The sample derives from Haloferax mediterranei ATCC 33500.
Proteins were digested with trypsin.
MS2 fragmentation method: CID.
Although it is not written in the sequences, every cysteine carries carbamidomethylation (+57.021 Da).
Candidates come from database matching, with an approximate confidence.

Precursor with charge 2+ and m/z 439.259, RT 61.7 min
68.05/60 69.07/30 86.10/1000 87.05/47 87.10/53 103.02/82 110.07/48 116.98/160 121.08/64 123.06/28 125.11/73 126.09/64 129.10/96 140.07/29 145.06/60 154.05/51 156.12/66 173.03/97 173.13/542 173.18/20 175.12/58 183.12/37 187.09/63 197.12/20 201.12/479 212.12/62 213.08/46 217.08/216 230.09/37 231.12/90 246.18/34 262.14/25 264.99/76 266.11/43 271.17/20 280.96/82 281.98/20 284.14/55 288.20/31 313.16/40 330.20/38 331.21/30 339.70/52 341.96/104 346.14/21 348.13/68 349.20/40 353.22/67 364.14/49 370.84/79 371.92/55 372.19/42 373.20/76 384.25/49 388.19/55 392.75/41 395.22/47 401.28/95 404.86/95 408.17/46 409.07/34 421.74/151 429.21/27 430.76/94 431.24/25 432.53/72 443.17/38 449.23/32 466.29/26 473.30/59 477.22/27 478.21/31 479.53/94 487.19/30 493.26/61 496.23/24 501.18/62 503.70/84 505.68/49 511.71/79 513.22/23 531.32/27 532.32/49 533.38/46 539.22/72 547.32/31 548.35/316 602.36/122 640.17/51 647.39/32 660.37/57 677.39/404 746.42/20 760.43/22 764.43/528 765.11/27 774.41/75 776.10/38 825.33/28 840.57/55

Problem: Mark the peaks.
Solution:
175.12  y1
288.20  y2
401.28  y3
548.35  y4
677.39  y5
764.43  y6
201.12  b2
477.22  b4
271.17  y2-NH3
384.25  y3-NH3
531.32  y4-NH3
660.37  y5-NH3
330.20  y5-H2O²⁺
746.42  y6-H2O
173.13  a2
217.08  internal-SE
86.10  imm L/I
87.10  imm L/I isotope

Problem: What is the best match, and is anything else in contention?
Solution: LSEFLLR [strong]

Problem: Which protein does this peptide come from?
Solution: Acetyltransferase (C439_15389, M0IR97), residues 146 to 152 (other genes whose proteins hold it: 1).

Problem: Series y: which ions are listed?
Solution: y1, y2, y3, y4, y5 and y6.

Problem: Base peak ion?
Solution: Assignment for m/z 86.10: imm L/I, i.e. the immonium ion of leucine or isoleucine.

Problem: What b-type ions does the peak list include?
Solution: b2 and b4.